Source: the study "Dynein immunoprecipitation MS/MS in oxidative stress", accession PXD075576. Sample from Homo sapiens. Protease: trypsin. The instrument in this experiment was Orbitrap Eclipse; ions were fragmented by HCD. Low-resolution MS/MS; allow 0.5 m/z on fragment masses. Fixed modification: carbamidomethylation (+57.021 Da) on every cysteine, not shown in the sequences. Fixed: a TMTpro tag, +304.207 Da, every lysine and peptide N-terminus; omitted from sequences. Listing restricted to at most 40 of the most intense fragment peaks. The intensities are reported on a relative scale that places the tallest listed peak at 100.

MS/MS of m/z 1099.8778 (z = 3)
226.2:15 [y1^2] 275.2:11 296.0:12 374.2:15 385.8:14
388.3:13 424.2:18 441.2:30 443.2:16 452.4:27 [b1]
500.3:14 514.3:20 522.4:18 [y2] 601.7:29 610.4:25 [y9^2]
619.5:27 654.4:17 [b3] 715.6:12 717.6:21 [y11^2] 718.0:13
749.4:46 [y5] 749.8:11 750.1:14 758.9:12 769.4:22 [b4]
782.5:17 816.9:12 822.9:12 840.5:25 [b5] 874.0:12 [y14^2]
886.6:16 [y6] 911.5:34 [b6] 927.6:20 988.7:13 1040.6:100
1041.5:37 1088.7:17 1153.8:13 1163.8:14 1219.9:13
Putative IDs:
- FSDDAAEPNNDAEALVN(+0.98)GFEHGGLAK (90%)
Formula: C131[13C]14H219N33[15N]4O50
Share of listed intensity explained: 34%
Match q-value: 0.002
From protein: Protein bicaudal D homolog 2 (BICD2, Q8TD16)
Residues: 285-310
Taxon: Homo sapiens
Order not fixed by the main ion series: S2-D3, E7-A12, E13-L15, V16-N17, G18-E20, G22-L24